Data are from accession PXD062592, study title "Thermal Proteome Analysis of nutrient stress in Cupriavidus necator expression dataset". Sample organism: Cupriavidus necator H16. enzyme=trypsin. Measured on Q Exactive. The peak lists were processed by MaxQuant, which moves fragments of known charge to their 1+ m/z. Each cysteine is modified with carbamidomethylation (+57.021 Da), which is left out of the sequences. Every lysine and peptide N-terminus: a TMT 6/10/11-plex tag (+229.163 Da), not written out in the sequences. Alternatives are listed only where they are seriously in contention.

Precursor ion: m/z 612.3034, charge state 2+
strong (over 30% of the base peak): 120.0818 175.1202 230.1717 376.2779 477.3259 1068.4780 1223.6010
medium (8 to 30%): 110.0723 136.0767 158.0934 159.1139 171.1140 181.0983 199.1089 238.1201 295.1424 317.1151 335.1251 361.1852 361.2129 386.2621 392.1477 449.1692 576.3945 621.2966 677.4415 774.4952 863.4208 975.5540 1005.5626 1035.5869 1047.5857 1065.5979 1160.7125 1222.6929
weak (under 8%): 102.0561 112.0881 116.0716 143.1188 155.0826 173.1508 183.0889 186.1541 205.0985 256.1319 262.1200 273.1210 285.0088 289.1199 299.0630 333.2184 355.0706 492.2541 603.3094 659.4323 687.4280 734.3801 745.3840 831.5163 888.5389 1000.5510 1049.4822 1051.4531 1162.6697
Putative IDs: {"MMELEADR": "confident"}
Modifications: only the fixed ones
Calculated monoisotopic mass: 1222.5889 Da
Explained intensity: 31%
Bond coverage: 6 of 7
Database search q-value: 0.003
Order taken from the database: A6-D7
Labelled peaks:
* 102.0561 = immonium E
* 112.0881 = immonium R-NH3
* 158.0934 = y1-NH3
* 175.1202 = y1
* 230.1717 = cleaved tag
* 273.1210 = y2-NH3
* 333.2184 = a1
* 361.1852 = y3
* 361.2129 = b1
* 492.2541 = b2
* 603.3094 = y5
* 621.2966 = b3
* 734.3801 = b4
* 863.4208 = b5
* 1049.4822 = b7
* 1223.6010 = precursor